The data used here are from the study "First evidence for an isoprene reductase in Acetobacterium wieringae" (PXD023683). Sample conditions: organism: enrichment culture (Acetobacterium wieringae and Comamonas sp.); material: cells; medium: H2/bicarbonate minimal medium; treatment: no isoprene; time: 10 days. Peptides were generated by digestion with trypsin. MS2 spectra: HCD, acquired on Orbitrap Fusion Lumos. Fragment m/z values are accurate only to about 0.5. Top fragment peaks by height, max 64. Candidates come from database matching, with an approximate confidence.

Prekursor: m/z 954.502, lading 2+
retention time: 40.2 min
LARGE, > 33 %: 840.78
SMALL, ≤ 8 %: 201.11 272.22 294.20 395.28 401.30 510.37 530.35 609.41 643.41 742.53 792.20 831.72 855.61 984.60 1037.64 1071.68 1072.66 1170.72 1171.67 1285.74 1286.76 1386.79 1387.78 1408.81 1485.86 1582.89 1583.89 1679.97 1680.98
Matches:
1. DIPPVTDVSELVIEEPR	secure
PTMs: none
Molecular formula: C84H138N20O30
Monoisotopic mass: 1906.9888 Da
Fragment annotation:
ion	m/z
y2	272.22
y3	401.30
y4	530.35
y5	643.41
y6	742.53
y14++	792.20
y15-H2O++	831.72
y15++	840.78
y7	855.61
y9	1071.68
y9 isotope	1072.66
y10	1170.72
y10 isotope	1171.67
y11	1285.74
y11 isotope	1286.76
y12	1386.79
y12 isotope	1387.78
y13	1485.86
y14	1582.89
y14 isotope	1583.89
y15	1679.97
y15 isotope	1680.98